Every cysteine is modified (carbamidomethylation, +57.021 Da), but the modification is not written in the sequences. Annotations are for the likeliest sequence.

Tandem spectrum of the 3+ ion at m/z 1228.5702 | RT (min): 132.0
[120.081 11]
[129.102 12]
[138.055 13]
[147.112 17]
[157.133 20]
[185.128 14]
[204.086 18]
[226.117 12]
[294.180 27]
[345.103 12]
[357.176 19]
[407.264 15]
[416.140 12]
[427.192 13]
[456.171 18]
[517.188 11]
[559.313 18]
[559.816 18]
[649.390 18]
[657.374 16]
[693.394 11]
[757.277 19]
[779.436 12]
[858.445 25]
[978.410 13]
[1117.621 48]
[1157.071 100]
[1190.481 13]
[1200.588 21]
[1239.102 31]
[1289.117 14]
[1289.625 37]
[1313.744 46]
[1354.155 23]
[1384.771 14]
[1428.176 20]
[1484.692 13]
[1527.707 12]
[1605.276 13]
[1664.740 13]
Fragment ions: 147.112 -> y1, 294.180 -> y2, 407.264 -> y3, 649.390 -> y5, 1117.621 -> y9, 559.313 -> y9++, 1313.744 -> y11, 657.374 -> y11++, 1384.771 -> y12, 1157.071 -> y20++, 1289.117 -> y22++, 1527.707 -> y26++, 185.128 -> b2, 357.176 -> b4, 978.410 -> b10, 129.102 -> y1-H2O, 1190.481 -> b12-H2O, 157.133 -> a2, 226.117 -> int. PQ, 345.103 -> int. GDGD, 456.171 -> int. PEND, 757.277 -> int. PENDWD, 120.081 -> imm(F), 559.816 -> y9++ iso1, 1289.625 -> y22++ iso1
Peptide call: IAGDGDTSNFETYPENDWDTAAPVPQKDLEIFK, probability 0.90
Mods: none | Calculated monoisotopic mass: 3682.6951 Da | Error: -1.7 ppm | Share of listed intensity explained: 69% | Observed mass: 3682.689 Da

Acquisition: Species: Homo sapiens. Sample details: method: strong cation exchange fractionation; extract: strong cation exchange peptide fraction; fraction: SCX fraction 4. Proteins were proteolysed with trypsin. Fragmentation technique: HCD.